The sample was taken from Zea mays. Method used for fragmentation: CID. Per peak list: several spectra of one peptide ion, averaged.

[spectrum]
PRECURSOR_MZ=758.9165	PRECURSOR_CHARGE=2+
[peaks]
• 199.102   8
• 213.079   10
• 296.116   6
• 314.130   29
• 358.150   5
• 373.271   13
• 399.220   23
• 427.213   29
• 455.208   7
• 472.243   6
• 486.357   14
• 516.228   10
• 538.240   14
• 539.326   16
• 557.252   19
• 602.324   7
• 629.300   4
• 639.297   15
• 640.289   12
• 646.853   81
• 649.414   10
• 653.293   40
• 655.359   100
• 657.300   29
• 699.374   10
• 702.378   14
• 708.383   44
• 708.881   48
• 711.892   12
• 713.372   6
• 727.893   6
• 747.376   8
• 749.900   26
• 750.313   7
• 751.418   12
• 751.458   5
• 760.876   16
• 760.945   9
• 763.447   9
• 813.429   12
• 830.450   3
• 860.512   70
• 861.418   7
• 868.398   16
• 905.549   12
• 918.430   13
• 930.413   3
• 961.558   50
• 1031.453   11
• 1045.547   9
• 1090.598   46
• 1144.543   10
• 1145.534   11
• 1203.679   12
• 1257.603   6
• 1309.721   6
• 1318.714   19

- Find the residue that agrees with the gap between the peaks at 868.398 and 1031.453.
  Delta = 163.055; match: tyrosine (Y) (residue mass 163.063).

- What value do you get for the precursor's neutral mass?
  The m/z less the proton mass (1.00728), all multiplied by 2, is 1515.818 Da.

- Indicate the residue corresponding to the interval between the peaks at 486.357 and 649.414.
  A residue mass of 163.063, that of tyrosine (Y), matches the observed gap of 163.057.

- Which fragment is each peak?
  y3: 373.271
y4: 486.357
y5: 649.414
y7: 860.512
y8: 961.558
y9: 1090.598
y10: 1203.679
y11: 1318.714
y12++: 708.383
b2: 199.102
b3: 314.130
b4: 427.213
b6: 657.300
b8: 868.398
b9: 1031.453
b10: 1144.543
b11: 1257.603
y12-H2O++: 699.374
b3-H2O: 296.116
b5-H2O: 538.240
b6-H2O: 639.297
a4: 399.220
a6: 629.300
precursor-H2O++: 749.900
int. PD: 213.079
int. DIE: 358.150
int. PDIE: 455.208
y12++ iso1: 708.881
b10 iso1: 1145.534

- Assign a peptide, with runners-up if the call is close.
  TPDIETPNYLILK, probability 0.99

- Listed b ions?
  b2, b3, b4, b6, b8, b9, b10 and b11.

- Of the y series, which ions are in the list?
  y3, y4, y5, y7, y8, y9, y10, y11 and y12.

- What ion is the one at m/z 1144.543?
  For m/z 1144.543, the assignment is b10: the first 10 residues (TPDIETPNYL), charge 1+.